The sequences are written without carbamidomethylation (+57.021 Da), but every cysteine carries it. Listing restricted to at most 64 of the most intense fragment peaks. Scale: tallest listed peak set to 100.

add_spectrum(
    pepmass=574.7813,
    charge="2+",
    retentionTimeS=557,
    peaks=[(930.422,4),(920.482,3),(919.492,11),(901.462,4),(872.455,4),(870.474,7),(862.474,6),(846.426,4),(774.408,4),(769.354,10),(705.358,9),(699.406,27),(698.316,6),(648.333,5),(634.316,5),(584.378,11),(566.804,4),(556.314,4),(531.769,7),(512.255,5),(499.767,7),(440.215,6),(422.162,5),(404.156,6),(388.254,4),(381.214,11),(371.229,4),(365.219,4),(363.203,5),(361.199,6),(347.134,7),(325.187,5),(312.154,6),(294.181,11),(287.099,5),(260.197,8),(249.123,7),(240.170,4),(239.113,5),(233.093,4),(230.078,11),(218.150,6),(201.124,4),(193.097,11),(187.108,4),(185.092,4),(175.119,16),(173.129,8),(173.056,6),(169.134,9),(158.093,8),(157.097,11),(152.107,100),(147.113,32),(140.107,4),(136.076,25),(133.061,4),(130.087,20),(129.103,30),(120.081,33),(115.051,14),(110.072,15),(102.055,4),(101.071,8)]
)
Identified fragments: {"147.113": "y1", "260.197": "y2", "388.254": "y3", "584.378": "y4", "699.406": "y5", "862.474": "y6", "919.492": "y7", "115.051": "b2", "230.078": "b3", "287.099": "b4", "129.103": "y1-H2O", "130.087": "y1-NH3", "371.229": "y3-NH3", "440.215": "internal DK(+68.03)Q", "101.071": "imm(Q)", "136.076": "imm(Y)"}
Possible identities:
- GGDGYDK(+68.03)QLK 0.90
Modifications: crotonylation on K7
Intensity explained: 34%
Bond coverage: 8 of 9
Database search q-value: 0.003
Specificity: one end was not made by the enzyme

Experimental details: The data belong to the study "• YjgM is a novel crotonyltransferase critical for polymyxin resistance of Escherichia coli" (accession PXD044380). organism=Escherichia coli. Conditions of this sample: material: whole-cell protein; genotype: wild type; extract: crotonyl-lysine peptide enrichment. Peptides were generated by digestion with trypsin. Recorded with HCD fragmentation (instrument: Q Exactive).